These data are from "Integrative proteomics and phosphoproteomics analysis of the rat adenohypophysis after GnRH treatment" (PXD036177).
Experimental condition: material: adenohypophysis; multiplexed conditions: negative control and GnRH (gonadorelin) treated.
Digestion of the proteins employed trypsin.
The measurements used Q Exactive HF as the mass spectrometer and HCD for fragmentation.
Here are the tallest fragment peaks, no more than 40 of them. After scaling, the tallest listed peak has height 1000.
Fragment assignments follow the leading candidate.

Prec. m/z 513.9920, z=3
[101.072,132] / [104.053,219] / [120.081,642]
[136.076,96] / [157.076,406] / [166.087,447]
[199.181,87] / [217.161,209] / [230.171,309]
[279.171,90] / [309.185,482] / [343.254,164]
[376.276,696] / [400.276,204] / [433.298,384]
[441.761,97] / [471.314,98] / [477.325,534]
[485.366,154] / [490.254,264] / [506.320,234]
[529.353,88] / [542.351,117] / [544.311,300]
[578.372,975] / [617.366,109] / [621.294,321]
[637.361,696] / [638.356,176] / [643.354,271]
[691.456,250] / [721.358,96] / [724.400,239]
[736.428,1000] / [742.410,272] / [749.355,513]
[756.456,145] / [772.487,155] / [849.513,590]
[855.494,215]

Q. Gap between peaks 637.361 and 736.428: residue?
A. The spacing comes out at 99.067. That corresponds to valine (V), residue mass 99.068.

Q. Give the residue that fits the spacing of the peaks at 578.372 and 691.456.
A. Gap: 113.084 | Match: leucine or isoleucine (L/I) | Residue mass: 113.084

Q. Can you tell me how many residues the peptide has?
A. Residues: 9.

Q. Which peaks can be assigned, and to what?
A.
y1 +K(+229.16) 376.276
y2 +T 477.325
y3 +T 578.372
y4 +I 691.456
b1 +(+229.16)-L 343.254
b2 +Y 506.320
b3 +M 637.361
b4 +V 736.428
b5 +L 849.513
imm M 104.053
imm Y 136.076
whole tag 230.171

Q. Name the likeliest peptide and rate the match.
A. (+229.16)-LYMVLITTK(+229.16)
ID confidence: confident
Also possible: n/a

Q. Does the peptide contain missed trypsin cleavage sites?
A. Missed cleavages: none.

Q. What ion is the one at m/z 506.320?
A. Ion b2 is the peak at m/z 506.320: the first 2 residues (LY), charge 1+.

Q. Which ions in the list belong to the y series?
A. y1, y2, y3 and y4.